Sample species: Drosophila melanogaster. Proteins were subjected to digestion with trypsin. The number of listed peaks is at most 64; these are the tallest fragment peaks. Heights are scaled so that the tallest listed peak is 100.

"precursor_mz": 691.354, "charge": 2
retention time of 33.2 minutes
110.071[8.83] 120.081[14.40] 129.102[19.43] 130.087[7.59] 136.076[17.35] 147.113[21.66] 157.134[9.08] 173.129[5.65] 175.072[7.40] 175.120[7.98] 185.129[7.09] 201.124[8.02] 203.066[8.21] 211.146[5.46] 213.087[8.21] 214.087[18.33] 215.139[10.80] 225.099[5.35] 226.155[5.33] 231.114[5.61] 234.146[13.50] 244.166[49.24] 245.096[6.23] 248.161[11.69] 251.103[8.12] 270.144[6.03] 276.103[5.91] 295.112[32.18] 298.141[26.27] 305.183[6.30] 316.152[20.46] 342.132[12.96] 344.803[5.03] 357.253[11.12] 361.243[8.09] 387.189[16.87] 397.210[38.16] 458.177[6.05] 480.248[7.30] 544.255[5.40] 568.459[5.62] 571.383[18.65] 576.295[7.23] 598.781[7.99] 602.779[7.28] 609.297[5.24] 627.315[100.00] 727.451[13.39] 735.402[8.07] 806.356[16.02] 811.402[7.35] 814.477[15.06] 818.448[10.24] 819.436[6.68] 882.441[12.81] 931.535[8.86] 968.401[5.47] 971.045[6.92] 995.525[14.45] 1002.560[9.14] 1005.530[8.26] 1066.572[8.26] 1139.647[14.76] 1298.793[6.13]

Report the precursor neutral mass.
The m/z less the proton mass (1.00728), all multiplied by 2, is 1380.693 Da.

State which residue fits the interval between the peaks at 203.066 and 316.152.
Taking the difference yields 113.086, in agreement with leucine or isoleucine (L/I), residue mass 113.084.

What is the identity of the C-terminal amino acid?
K, lysine.

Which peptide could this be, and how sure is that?
DSLALM(+15.99)QSYLPK
Confidence in the match: near certain

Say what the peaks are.
129.102 = y1-H2O; 130.087 = y1-NH3; 136.076 = Imm-Y; 147.113 = y1; 175.072 = a2; 203.066 = b2; 226.155 = y2-H2O; 244.166 = y2; 298.141 = b3-H2O; 316.152 = b3; 357.253 = y3; 387.189 = b4; 735.402 = y6; 818.448 = y7-CH4SO; 882.441 = y7; 995.525 = y8; 1002.560 = y9-CH4SO; 1066.572 = y9

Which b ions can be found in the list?
b2, b3 and b4.

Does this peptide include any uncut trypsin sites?
No site was missed.